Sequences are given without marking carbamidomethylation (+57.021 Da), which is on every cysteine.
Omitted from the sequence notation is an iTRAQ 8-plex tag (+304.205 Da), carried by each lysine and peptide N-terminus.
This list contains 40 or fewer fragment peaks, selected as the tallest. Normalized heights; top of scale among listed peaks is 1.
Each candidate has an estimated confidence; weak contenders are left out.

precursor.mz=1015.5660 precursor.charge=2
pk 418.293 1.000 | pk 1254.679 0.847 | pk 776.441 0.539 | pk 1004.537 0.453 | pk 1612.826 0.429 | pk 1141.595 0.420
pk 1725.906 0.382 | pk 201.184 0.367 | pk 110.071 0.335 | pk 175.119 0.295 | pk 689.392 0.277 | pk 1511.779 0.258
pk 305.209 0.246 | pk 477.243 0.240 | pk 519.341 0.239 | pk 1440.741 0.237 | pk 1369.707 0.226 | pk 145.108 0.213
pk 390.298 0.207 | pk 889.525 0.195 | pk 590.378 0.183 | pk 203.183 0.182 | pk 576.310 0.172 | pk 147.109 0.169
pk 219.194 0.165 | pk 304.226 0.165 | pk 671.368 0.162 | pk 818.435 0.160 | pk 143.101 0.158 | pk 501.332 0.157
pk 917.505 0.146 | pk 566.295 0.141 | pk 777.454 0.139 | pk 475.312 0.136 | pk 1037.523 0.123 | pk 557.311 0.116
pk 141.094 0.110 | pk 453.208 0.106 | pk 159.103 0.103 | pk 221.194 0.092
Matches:
1. LTAADLHSVEIVGGSTR: secure
PTMs: only the fixed ones; Matched intensity: 73%; Bond coverage: 13 of 16; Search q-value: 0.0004; From protein: Heat shock protein Hsp70 (HSP70F, B7GE61); Observed mass: 2029.117 Da
Peaks accounted for:
imm(H): 110.071
y_1+: 175.119
a_1+: 390.298
b_1+: 418.293
internal-DLHS: 453.208
y_5+: 477.243
b_2-H2O+: 501.332
b_2+: 519.341
b_8++: 557.311
y_6+: 576.310
b_3+: 590.378
b_10++: 671.368
y_7+: 689.392
b_5+: 776.441
b_12++: 777.454
y_8+: 818.435
b_6+: 889.525
y_9+: 917.505
y_10+: 1004.537
y_11+: 1141.595
y_12+: 1254.679
y_13+: 1369.707
y_14+: 1440.741
y_15+: 1511.779
y_16+: 1612.826

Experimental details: Source species: Phaeodactylum tricornutum. Proteins were proteolysed with trypsin. These spectra were measured on LTQ Orbitrap Velos.